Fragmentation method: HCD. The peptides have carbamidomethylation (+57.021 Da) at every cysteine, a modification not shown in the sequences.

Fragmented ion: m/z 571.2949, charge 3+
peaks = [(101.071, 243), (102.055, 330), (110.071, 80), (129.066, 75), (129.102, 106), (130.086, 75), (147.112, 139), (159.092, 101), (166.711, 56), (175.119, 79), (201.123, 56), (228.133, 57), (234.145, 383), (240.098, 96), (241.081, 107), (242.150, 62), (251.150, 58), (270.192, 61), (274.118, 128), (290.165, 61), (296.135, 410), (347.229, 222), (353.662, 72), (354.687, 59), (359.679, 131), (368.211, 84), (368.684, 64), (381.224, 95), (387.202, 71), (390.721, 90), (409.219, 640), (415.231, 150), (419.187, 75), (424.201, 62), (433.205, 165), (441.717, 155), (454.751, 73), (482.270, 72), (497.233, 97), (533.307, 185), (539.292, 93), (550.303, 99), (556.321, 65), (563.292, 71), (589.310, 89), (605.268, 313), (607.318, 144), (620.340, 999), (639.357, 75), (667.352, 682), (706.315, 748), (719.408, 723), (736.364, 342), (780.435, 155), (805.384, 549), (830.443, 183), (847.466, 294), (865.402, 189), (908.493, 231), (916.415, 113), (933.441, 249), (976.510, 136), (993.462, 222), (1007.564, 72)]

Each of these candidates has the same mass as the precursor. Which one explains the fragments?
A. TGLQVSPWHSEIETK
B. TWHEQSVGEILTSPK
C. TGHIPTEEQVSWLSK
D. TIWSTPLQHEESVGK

Final answer: C, TGHIPTEEQVSWLSK.

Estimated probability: 99%
Annotated peaks: [(101.071, "immonium Q"), (102.055, "immonium E"), (110.071, "immonium H"), (129.102, "y1-H2O"), (130.086, "y1-NH3"), (147.112, "y1"), (159.092, "immonium W"), (201.123, "internal LS"), (228.133, "internal QV"), (234.145, "y2"), (251.150, "internal HI"), (274.118, "internal SW"), (296.135, "b3"), (347.229, "y3"), (359.679, "b7-H2O++"), (368.684, "b7++"), (381.224, "a4"), (387.202, "internal SWL"), (409.219, "b4"), (415.231, "y7-H2O++"), (424.201, "b8-H2O++"), (433.205, "b8++"), (497.233, "b9++"), (533.307, "y4"), (589.310, "b6-H2O"), (607.318, "b6"), (620.340, "y5"), (719.408, "y6"), (736.364, "b7"), (830.443, "y7-NH3"), (847.466, "y7"), (865.402, "b8"), (976.510, "y8"), (993.462, "b9")]